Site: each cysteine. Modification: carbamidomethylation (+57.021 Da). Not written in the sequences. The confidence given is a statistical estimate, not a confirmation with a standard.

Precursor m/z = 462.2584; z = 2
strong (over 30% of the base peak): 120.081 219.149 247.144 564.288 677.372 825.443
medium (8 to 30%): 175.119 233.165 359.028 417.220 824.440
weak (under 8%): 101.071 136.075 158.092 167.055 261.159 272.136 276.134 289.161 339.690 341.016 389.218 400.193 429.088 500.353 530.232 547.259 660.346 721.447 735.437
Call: VFLFQNR
Match probability: 99%
Chemical formula: C44H66N12O10 | Monoisotopic mass: 922.5025 Da | Backbone bonds with an ion: 6 of 6 | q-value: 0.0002 | Protein match: Male fertility factor kl3 (kl-3, A8Y5B7) | Position in protein: 1340-1346 | Protein's organism: Drosophila melanogaster | Measured neutral mass: 922.502 Da | Order taken from the database: none
Explained peaks:
- y5, 677.372
- Imm-F, 120.081
- a2, 219.149
- y4, 564.288
- b2, 247.144
- y3, 417.220
- y6, 824.440
- internal FL-CO, 233.165
- y1, 175.119
- internal FL, 261.159
- y5-NH3, 660.346
- y2-NH3, 272.136
- y3-NH3, 400.193
- y4-NH3, 547.259
- y2, 289.161
- internal FQ, 276.134
- Imm-Q, 101.071
- internal LFQ, 389.218
- y1-NH3, 158.092

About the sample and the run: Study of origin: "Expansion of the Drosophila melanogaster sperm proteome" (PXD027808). Source organism: Drosophila melanogaster. Proteins were subjected to digestion with trypsin. The instrument in this experiment was Q Exactive.